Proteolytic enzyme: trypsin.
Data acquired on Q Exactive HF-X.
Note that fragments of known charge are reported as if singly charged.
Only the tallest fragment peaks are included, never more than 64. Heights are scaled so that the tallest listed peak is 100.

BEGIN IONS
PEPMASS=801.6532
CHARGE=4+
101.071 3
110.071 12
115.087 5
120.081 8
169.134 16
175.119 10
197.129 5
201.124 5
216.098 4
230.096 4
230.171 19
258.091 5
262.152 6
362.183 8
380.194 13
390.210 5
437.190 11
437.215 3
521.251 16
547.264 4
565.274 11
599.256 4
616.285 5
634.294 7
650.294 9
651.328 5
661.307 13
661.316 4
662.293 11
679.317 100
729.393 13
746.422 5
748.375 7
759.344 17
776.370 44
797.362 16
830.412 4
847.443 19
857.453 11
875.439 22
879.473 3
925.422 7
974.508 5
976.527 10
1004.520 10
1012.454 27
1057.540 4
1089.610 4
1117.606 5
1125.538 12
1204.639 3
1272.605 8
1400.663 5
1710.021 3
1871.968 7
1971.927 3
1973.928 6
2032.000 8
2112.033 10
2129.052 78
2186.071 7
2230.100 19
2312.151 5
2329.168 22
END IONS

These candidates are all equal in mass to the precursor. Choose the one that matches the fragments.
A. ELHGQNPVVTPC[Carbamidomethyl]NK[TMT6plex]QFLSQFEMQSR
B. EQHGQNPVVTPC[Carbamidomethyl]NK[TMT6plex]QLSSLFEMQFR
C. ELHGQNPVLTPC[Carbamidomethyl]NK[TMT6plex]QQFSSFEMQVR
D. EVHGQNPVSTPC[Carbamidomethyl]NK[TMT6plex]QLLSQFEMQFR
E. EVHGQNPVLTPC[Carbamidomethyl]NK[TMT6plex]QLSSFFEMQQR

Best fit: A

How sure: confident
Fragment matches:
m/z 101.07: imm Q
m/z 110.07: imm H
m/z 120.08: imm F
m/z 169.13: internal PV-CO
m/z 175.12: y1
m/z 197.13: internal PV
m/z 201.12: internal VT
m/z 216.10: internal SQ
m/z 230.10: internal PC[Carbamidomethyl]-CO
m/z 230.17: whole tag
m/z 258.09: internal PC[Carbamidomethyl]
m/z 262.15: y2
m/z 362.18: b3-H2O
m/z 380.19: b3
m/z 390.21: y3
m/z 437.19: internal HGQN
m/z 437.22: b4
m/z 521.25: y4
m/z 547.26: b5-H2O
m/z 565.27: b5
m/z 650.29: y5
m/z 661.31: b6-H2O
m/z 662.29: b6-NH3
m/z 679.32: b6
m/z 729.39: internal PC[Carbamidomethyl]NK[TMT6plex]
m/z 748.38: a7
m/z 759.34: b7-NH3
m/z 776.37: b7
m/z 797.36: y6
m/z 847.44: a8
m/z 857.45: internal PC[Carbamidomethyl]NK[TMT6plex]Q
m/z 875.44: b8
m/z 879.47: y12++
m/z 925.42: y7
m/z 974.51: b9
m/z 1004.52: internal PC[Carbamidomethyl]NK[TMT6plex]QF
m/z 1012.45: y8
m/z 1057.54: b10-H2O
m/z 1125.54: y9
m/z 1272.61: y10
m/z 1400.66: y11
m/z 1871.97: y13
m/z 2032.00: y14
m/z 2112.03: y15-NH3
m/z 2129.05: y15
m/z 2230.10: y16
m/z 2312.15: y17-NH3
m/z 2329.17: y17